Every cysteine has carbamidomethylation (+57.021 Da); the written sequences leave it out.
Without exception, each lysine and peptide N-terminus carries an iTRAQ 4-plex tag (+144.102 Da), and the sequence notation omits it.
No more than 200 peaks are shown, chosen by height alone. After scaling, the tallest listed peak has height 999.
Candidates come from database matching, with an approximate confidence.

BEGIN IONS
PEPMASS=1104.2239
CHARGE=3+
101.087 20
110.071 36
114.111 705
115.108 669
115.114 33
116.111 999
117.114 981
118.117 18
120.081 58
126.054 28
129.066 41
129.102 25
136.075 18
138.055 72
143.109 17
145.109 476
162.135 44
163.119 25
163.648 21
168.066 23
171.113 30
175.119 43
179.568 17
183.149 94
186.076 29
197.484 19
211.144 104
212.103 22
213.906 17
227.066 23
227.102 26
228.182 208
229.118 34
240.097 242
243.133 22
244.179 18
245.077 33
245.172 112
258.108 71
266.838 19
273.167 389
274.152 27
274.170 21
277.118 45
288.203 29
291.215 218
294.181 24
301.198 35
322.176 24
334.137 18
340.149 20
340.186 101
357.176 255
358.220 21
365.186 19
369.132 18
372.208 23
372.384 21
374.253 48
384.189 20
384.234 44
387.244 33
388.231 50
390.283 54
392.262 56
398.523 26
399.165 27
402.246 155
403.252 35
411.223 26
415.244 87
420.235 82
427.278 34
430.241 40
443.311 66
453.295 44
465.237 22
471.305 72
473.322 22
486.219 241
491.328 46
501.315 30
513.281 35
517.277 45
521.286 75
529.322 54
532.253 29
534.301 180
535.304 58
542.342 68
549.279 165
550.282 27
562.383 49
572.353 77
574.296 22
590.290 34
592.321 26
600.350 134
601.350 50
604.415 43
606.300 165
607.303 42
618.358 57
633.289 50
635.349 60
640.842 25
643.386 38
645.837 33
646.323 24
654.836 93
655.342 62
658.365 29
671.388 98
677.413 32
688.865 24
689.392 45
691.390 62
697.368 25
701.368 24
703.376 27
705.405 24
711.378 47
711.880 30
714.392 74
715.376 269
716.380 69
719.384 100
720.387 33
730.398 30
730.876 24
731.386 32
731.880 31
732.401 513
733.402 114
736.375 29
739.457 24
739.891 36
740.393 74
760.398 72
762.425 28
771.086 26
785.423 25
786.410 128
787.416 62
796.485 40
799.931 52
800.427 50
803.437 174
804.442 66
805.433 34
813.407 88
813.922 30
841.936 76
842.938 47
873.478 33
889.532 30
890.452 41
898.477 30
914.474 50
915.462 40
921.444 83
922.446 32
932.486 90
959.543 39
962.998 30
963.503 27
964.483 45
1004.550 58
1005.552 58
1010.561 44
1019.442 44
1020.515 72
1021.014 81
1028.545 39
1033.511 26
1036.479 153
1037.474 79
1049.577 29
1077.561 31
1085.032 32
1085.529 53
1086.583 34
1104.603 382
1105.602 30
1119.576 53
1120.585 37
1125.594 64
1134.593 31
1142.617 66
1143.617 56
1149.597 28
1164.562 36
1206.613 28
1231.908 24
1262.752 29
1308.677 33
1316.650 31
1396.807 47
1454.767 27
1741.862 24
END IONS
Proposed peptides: {"QFEGLSDDKLGFGLEDEPLEAPTKEN": "99%"}
Chemical formula: C138[13C]9H228N33[15N]3O50
Monoisotopic mass: 3309.6618 Da
Mass error: -3.6 ppm
Intensity explained: 66%
Backbone bonds with an ion: 20 of 25
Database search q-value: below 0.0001
Protein match: Erlin-2 (Erlin2, Q8BFZ9)
Order not shown by the fragments: S6-D7, F12-G13, P18-L19, K24-N26
Interpreted peaks: 116.111 = reporter ion, 117.114 = reporter ion, 114.111 = reporter ion, 115.108 = reporter ion, 732.401 = y5, 145.109 = cleaved tag, 273.167 = b1, 715.376 = y5-NH3, 534.301 = y3, 803.437 = y6, 606.300 = b4, 549.279 = b3, 402.246 = int. KE, 1036.479 = b8, 600.350 = int. PTKE, 786.410 = y6-NH3, 733.402 = y5 13C, 245.172 = a1, 211.144 = int. PL, 340.186 = int. EPL, 719.384 = b5, 183.149 = int. PL-CO, 654.836 = b9(2+), 932.486 = y7, 921.444 = b7, 420.235 = b2, 1021.014 = b16(2+) 13C, 1037.474 = b8 13C, 841.936 = b13(2+), 521.286 = a3, 714.392 = y5-H2O, 471.305 = int. PTK, 1020.515 = b16(2+), 716.380 = y5-NH3 13C, 542.342 = int. APTK, 1142.617 = y9, 804.442 = y6 13C, 443.311 = int. KLG, 1125.594 = y9-NH3, 787.416 = y6-NH3 13C, 655.342 = b9(2+) 13C, 691.390 = a5, 635.349 = y4, 535.304 = y3 13C, 120.081 = immonium F, 1143.617 = y9 13C, 1085.529 = b17(2+) 13C, 914.474 = y7-H2O, 601.350 = int. PTKE 13C, 388.231 = int. DK, 374.253 = int. TK, 711.378 = b10(2+), 277.118 = int. FE, 517.277 = y3-NH3, 964.483 = y24(3+), 384.234 = int. KE-H2O, 453.295 = int. PTK-H2O, 1019.442 = b8-NH3, 607.303 = b4 13C, 915.462 = y7-NH3, 1028.545 = y8-NH3, 739.891 = b11(2+), 403.252 = int. KE 13C, 590.290 = int. SDDK, 115.114 = reporter ion, 720.387 = b5 13C, 1308.677 = b9, 645.837 = b9-H2O(2+), 245.077 = y2-NH3, 922.446 = b7 13C, 1085.032 = b17(2+), 501.315 = int. DKL, 711.880 = b10(2+) 13C, 171.113 = int. GL, 962.998 = b15(2+), 898.477 = b14(2+), 532.253 = b3-NH3, 963.503 = b15(2+) 13C, 550.282 = b3 13C, 227.102 = int. EP, 411.223 = int. PLEA, 785.423 = y6-H2O, 646.323 = b9-NH3(2+), 701.368 = b5-H2O, 322.176 = int. EPL-H2O, 243.133 = int. LE, 274.170 = b1 13C, 118.117 = reporter ion 13C, 334.137 = int. FEG

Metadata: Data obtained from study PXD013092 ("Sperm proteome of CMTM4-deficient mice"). Sample from Mus musculus. Conditions of this sample: material: sperm; itraq mix: Cmtm4 knockout and wild type. The digesting enzyme was trypsin. Spectra were acquired on Q Exactive.